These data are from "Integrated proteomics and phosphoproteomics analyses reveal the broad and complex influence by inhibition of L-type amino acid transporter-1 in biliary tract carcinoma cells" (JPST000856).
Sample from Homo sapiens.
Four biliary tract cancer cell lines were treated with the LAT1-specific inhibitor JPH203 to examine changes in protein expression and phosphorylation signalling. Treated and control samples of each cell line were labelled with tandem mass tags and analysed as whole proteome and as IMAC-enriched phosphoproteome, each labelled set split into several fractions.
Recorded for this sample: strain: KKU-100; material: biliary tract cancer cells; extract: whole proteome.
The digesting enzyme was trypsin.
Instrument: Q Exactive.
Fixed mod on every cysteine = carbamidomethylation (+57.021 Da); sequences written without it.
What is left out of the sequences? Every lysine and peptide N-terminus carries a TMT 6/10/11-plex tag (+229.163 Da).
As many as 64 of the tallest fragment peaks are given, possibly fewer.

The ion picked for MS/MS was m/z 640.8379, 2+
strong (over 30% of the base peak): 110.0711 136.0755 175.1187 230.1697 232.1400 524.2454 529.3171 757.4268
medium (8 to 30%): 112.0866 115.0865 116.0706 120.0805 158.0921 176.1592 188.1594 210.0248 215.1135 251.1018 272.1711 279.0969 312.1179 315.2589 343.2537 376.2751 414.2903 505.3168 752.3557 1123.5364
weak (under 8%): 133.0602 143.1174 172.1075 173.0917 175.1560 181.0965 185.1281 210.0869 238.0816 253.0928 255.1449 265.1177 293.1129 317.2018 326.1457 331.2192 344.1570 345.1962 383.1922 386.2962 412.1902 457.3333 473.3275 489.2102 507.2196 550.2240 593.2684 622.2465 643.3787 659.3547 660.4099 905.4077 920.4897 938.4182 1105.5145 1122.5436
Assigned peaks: y1 at 175.1187, y2 at 232.1400, y4 at 524.2454, y6 at 752.3557, y8 at 938.4182, b1 at 343.2537, b2 at 414.2903, b3 at 529.3171, b5 at 757.4268, b6 at 920.4897, y1-NH3 at 158.0921, y2-NH3 at 215.1135, y3-NH3 at 344.1570, y4-NH3 at 507.2196, y5-NH3 at 622.2465, a1 at 315.2589, a2 at 386.2962, internal N[Deamidated]Y-CO at 251.1018, internal YE-CO at 265.1177, internal N[Deamidated]Y at 279.0969, internal YE at 293.1129, imm R-NH3 at 112.0866, imm Y at 136.0755, intact tag at 230.1697
Putative peptide: LADIN[Deamidated]YEGR 99%
Molecular formula: C53[13C]4H90N13[15N]O19
Calculated mass: 1279.6611 Da
Precursor error: +0.1 ppm
Matched intensity: 65%
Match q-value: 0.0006
From protein: Nuclear pore complex protein Nup98-Nup96 (NUP98, P52948)